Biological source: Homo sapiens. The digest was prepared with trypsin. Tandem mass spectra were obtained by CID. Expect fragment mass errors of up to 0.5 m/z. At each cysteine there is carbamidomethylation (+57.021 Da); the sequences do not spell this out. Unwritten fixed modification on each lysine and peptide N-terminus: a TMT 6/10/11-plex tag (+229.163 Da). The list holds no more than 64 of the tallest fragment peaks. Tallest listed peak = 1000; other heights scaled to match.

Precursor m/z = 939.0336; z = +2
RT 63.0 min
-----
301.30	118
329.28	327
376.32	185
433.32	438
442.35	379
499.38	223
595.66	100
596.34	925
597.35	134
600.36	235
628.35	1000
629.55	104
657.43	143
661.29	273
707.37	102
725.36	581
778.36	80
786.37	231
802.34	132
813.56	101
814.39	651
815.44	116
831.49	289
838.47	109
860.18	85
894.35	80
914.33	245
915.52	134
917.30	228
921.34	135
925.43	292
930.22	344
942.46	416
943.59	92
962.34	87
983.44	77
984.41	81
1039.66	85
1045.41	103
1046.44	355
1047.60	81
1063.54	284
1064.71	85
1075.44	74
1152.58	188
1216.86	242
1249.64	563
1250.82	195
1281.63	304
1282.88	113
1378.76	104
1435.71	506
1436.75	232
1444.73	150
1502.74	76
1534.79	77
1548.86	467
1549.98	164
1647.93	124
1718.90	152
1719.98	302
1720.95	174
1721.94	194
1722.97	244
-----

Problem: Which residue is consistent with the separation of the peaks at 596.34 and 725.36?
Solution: Observed 129.02, residue mass 129.04, matched to glutamate (E).

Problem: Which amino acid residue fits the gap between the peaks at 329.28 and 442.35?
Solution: Here the gap is 113.07, a match for leucine or isoleucine (L/I) with its residue mass of 113.08.

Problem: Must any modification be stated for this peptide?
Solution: Modifications to report: none.

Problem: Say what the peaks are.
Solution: a1 = 301.30 | b1 = 329.28 | y1 = 376.32 | y2 = 433.32 | b2 = 442.35 | b3 = 499.38 | y3 = 596.34 | y3 iso1 = 597.35 | a4 = 600.36 | b4 = 628.35 | y4-H2O = 707.37 | y4 = 725.36 | a5 = 786.37 | b5 = 814.39 | b5 iso1 = 815.44 | y5 = 838.47 | b6-NH3 = 925.43 | precursor-H2O++ = 930.22 | b6 = 942.46 | b6 iso1 = 943.59 | b7 = 1039.66 | y7 = 1063.54 | y7 iso1 = 1064.71 | b8 = 1152.58 | y8 = 1249.64 | y8 iso1 = 1250.82 | b9 = 1281.63 | y9 = 1378.76 | y10 = 1435.71 | y10 iso1 = 1436.75 | b10 = 1444.73 | y11 = 1548.86 | y11 iso1 = 1549.98

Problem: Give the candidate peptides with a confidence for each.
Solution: VLGEWQPIEYGK
Confidence: 0.99

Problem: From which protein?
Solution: Acyl-CoA 6-desaturase (FADS2, O95864), residues 240 to 251.

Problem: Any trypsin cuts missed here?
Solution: No site was missed.